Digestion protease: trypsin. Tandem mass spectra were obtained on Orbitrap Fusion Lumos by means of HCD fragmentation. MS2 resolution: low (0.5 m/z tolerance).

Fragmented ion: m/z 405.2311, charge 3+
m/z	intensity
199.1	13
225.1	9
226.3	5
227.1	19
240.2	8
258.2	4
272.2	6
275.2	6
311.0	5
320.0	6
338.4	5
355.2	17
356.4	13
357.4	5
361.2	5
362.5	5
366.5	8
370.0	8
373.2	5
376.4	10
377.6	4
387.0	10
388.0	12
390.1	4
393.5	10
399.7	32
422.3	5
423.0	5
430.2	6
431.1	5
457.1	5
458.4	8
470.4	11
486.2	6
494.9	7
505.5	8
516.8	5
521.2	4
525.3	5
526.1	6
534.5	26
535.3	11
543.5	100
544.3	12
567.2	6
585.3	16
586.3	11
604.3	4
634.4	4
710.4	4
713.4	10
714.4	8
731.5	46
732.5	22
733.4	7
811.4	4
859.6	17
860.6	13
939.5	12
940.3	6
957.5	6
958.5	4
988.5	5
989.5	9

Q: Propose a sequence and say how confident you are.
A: KPEKPEETKK
Estimated confidence: 0.99

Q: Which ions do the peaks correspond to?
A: 543.5 = y9^2; 731.5 = y6; 399.7 = prec-18^3; 534.5 = b9^2 or y9-18^2; 732.5 = y6 M+1; 355.2 = b3 or b6^2; 859.6 = y7; 939.5 = b8; 470.4 = b8^2; 376.4 = y3; 366.5 = y6^2; 505.5 = y4; 494.9 = y8^2; 940.3 = b8 M+1; 275.2 = y2; 634.4 = y5

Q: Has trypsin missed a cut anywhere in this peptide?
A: Cleavage was missed after K9, for a total of 1.

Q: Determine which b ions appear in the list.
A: b8.